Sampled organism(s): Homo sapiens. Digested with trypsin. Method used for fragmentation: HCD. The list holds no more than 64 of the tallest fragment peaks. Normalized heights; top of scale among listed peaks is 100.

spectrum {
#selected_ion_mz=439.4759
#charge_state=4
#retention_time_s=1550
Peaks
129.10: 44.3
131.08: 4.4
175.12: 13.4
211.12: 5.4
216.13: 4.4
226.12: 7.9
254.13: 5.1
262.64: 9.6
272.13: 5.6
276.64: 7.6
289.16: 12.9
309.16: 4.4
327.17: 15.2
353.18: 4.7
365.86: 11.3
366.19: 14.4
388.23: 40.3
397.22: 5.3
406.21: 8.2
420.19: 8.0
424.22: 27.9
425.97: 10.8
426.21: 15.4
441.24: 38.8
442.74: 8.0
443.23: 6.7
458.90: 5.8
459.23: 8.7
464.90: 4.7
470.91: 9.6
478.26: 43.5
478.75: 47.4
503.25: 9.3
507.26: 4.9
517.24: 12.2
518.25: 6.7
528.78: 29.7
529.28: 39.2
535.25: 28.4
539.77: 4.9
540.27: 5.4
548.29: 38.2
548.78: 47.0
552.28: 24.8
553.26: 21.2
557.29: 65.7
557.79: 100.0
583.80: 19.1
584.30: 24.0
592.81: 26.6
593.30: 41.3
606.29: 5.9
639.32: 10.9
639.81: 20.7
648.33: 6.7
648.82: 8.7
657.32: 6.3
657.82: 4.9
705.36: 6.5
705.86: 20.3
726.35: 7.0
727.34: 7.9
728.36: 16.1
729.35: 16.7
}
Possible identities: {"ESKPQ[Deamidated]AGTARPQDVNR": "tentative", "ESKPQAGTARPQDVNR as its M+1 isotope": "doubtful", "ESKPQAGTARPQ[Deamidated]DVNR": "doubtful"}
Protein: Insulin-like growth factor-binding protein 6 (IGFBP6, P24592)
Observed mass: 1753.874 Da
Peaks accounted for under the best match:
mz,ion
175.12,y1
216.13,int SK
226.12,int PQ
272.13,y2-17
289.16,y2
327.17,b3-18
388.23,y3
424.22,b4-18
442.74,y7^2
470.91,y13^3
478.26,y8^2
503.25,y4
528.78,y9^2
548.29,y10-18^2
548.78,y10-17^2
553.26,b5-18
557.29,y10^2
583.80,y11-18^2
584.30,y11-17^2
592.81,y11^2
648.33,y12-18^2
648.82,y12-17^2
657.32,y12^2
705.86,y13^2
728.36,y6